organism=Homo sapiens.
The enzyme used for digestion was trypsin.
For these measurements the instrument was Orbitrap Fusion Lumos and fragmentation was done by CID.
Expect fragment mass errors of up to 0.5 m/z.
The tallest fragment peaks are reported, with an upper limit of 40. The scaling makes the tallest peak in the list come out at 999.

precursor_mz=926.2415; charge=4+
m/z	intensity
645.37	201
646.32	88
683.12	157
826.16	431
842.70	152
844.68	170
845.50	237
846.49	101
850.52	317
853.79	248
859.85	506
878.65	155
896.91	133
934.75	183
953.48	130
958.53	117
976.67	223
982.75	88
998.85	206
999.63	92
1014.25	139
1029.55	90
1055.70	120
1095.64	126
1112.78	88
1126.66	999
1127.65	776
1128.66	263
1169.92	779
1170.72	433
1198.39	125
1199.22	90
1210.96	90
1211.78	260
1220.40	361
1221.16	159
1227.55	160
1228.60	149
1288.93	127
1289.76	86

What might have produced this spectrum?
- (+229.16)-TC(+57.02)FETFPDK(+229.16)VAIQLNDTHPALSIPELMR - near certain, 99%

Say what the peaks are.
1126.66 y10, 1169.92 b16(2+), 1127.65 y10 13C, 859.85 b18(3+), 826.16 y20(3+), 1220.40 b17(2+), 845.50 y7, 998.85 b13(2+), 645.37 y5, 934.75 b12(2+), 1227.55 b8, 683.12 y12(2+), 842.70 b10(2+), 1228.60 b8 13C, 953.48 b21(3+), 1288.93 b18(2+), 958.53 y8, 846.49 y7 13C, 1029.55 y9, 646.32 y5 13C